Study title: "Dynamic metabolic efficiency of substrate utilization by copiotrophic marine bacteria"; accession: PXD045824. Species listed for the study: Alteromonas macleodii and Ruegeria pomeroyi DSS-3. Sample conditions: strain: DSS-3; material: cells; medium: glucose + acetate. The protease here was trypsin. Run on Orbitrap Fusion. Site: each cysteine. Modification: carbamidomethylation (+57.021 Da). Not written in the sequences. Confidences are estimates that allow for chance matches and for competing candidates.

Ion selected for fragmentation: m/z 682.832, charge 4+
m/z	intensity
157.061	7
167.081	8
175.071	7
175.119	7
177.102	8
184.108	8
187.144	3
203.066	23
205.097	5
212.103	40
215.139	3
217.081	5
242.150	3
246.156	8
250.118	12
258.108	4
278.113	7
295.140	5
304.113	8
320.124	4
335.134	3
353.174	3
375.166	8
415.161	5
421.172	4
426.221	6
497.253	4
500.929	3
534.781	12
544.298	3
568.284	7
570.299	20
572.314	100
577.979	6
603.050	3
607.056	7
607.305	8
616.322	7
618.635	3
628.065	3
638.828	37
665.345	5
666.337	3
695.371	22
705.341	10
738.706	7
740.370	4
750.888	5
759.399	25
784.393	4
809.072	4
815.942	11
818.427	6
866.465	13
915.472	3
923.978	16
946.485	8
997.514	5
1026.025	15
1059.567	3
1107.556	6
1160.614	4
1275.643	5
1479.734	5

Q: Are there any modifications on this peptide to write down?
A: No, none to report.

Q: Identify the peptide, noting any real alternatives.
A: SDTPNYGFDTLQIHAGARPDPATGAR
Posterior probability: 0.99
Other possibilities: none

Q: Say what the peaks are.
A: [(572.314, "y6"), (212.103, "internal PN"), (638.828, "y13(2+)"), (759.399, "y15(2+)"), (203.066, "b2"), (695.371, "y14(2+)"), (570.299, "y12(2+)"), (923.978, "y18(2+)"), (1026.025, "y20(2+)"), (866.465, "y17(2+)"), (250.118, "internal NY-CO"), (534.781, "y11(2+)"), (815.942, "y16(2+)"), (177.102, "internal GF-CO"), (304.113, "b3"), (246.156, "y2"), (607.305, "y23(4+) 13C"), (375.166, "internal PNY"), (184.108, "internal PN-CO"), (175.119, "y1"), (738.706, "y21(3+)"), (278.113, "internal NY"), (616.322, "y18(3+)"), (175.071, "a2"), (607.056, "y23(4+)"), (426.221, "y13(3+)"), (1107.556, "y21(2+)"), (577.979, "y17(3+)"), (997.514, "y19(2+)"), (665.345, "y19(3+)"), (217.081, "internal DT"), (750.888, "y15-NH3(2+)"), (205.097, "internal GF"), (784.393, "y8"), (320.124, "internal GFD"), (421.172, "internal GFDT"), (809.072, "y23(3+)"), (187.144, "internal TL-CO"), (335.134, "internal NYG"), (242.150, "internal LQ"), (544.298, "y16(3+)"), (215.139, "internal TL"), (915.472, "y18-NH3(2+)")]